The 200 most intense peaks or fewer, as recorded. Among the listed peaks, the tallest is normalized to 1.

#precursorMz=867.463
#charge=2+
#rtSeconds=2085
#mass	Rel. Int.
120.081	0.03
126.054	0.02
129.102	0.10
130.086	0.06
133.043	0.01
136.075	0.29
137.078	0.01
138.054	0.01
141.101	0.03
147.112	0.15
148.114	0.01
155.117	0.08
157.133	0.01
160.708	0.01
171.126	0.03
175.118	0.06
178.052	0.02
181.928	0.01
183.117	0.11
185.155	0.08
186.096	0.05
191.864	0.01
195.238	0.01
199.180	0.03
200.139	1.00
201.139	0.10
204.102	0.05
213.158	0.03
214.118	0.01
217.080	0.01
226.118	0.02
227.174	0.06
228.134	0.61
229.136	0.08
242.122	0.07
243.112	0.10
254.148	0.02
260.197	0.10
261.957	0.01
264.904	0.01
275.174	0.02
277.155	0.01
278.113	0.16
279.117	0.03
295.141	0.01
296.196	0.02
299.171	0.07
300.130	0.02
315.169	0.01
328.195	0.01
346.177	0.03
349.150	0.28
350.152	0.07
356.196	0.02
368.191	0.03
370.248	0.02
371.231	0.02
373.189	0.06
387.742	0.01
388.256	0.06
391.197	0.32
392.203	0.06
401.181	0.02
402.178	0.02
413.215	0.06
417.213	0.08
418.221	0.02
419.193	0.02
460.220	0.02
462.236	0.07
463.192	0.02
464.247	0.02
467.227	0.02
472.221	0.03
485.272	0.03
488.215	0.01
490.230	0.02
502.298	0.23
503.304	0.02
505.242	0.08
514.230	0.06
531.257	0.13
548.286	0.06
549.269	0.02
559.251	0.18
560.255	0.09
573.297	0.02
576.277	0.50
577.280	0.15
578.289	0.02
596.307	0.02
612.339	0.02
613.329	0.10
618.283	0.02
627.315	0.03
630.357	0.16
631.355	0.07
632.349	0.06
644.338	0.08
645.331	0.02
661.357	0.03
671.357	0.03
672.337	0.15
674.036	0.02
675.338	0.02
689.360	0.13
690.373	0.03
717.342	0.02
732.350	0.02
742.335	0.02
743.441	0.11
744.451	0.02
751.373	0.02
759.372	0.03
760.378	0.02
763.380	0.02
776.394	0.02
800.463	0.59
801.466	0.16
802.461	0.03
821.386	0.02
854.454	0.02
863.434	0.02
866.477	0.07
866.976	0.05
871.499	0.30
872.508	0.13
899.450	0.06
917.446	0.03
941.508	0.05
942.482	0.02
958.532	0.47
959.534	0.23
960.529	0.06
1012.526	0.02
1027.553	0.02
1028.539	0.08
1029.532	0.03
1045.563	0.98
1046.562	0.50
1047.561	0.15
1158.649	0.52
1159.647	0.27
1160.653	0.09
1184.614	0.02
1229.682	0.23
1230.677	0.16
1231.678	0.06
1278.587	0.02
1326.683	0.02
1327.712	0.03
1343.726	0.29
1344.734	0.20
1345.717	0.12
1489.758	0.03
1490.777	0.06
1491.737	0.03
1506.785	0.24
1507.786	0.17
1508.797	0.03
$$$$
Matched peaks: 129.102 (y1-H2O), 130.086 (y1-NH3), 136.075 (Y immonium), 137.078 (Y immonium isotope), 147.112 (y1), 148.114 (y1 isotope), 200.139 (a2), 228.134 (b2), 229.136 (b2 isotope), 260.197 (y2), 277.155 (int IY), 278.113 (int YN), 279.117 (int YN isotope), 299.171 (int NAL), 349.150 (int YNA), 350.152 (int YNA isotope), 370.248 (y3-H2O), 371.231 (y3-NH3), 373.189 (b3-H2O), 388.256 (y3), 391.197 (b3), 392.203 (b3 isotope), 413.215 (int GLQN), 462.236 (int IYNA), 485.272 (y4-NH3), 488.215 (b4-NH3), 502.298 (y4), 503.304 (y4 isotope), 505.242 (b4), 548.286 (a5), 559.251 (b5-NH3), 560.255 (b5-NH3 isotope), 576.277 (b5), 577.280 (b5 isotope), 613.329 (y5-NH3), 630.357 (y5), 631.355 (y5 isotope), 671.357 (b6-H2O), 672.337 (b6-NH3), 689.360 (b6), 743.441 (y6), 744.451 (y6 isotope), 759.372 (b7-NH3), 760.378 (b7-NH3 isotope), 776.394 (b7), 800.463 (y7), 801.466 (y7 isotope), 871.499 (y8), 872.508 (y8 isotope), 941.508 (y9-NH3), 958.532 (y9), 959.534 (y9 isotope), 960.529 (y9 2nd isotope), 1027.553 (y10-H2O), 1028.539 (y10-NH3), 1045.563 (y10), 1046.562 (y10 isotope), 1047.561 (y10 2nd isotope), 1158.649 (y11), 1159.647 (y11 isotope), 1160.653 (y11 2nd isotope), 1229.682 (y12), 1230.677 (y12 isotope), 1231.678 (y12 2nd isotope), 1343.726 (y13), 1344.734 (y13 isotope), 1489.758 (y14-NH3), 1506.785 (y14), 1507.786 (y14 isotope), 1508.797 (y14 2nd isotope)
Candidate: NIYNALSSAGLQNQIK
Confidence: very strong
PTMs: none
Molecular formula: C75H124N22O25
Monoisotopic mass: 1732.9108 Da
Matched intensity: 80%
Bond coverage: 14 of 15
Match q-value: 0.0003
Observed mass: 1732.911 Da

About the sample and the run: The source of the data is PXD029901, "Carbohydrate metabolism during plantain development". The sample comes from Musa AAB Group. Fruit pulp proteomes of two plantain banana cultivars were followed from bunch emergence to maturity to study starch and sugar synthesis and breakdown. Five plants per cultivar were sampled repeatedly, one fruit per plant, at successive weeks after bunch emergence (6 to 12 weeks analysed by proteomics), combined with metabolite quantification and flux modelling. Sample conditions: material: fruit pulp; extract: phenol extraction, ammonium acetate precipitation, tryptic digest. Digestion of the proteins employed trypsin. Spectra from Q Exactive.